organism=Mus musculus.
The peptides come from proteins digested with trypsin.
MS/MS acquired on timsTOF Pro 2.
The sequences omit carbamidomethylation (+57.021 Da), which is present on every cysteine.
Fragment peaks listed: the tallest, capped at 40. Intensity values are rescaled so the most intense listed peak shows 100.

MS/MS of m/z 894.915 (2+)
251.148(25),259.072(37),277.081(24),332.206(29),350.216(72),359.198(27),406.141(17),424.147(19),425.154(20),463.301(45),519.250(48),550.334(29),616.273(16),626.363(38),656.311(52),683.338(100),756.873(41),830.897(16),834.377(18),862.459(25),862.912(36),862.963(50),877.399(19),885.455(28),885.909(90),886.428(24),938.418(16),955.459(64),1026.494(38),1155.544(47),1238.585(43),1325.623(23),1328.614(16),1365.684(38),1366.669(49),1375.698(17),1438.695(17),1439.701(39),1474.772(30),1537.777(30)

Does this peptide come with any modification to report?
Yes, it carries oxidation on M2.

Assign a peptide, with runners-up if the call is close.
EM[Oxidation]FPIEAGEIHTENR (99%)

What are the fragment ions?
{"259.072": "b2-H2O", "277.081": "b2", "406.141": "b3-H2O", "424.147": "b3", "519.250": "y4", "616.273": "b5-H2O", "656.311": "y5", "683.338": "y12^2", "756.873": "y13^2", "834.377": "b7", "862.912": "parent-CH4SO^2", "885.909": "parent-H2O^2", "938.418": "y8-NH3", "955.459": "y8", "1026.494": "y9", "1155.544": "y10", "1365.684": "y12"}
Another precursor seems to contribute: HIVLSGGSTM[Oxidation]YPGLPSR (2+), giving b2 251.148, b3 350.216, b4 463.301, b5 550.334, y6 626.363, y12 1238.585, y14 1438.695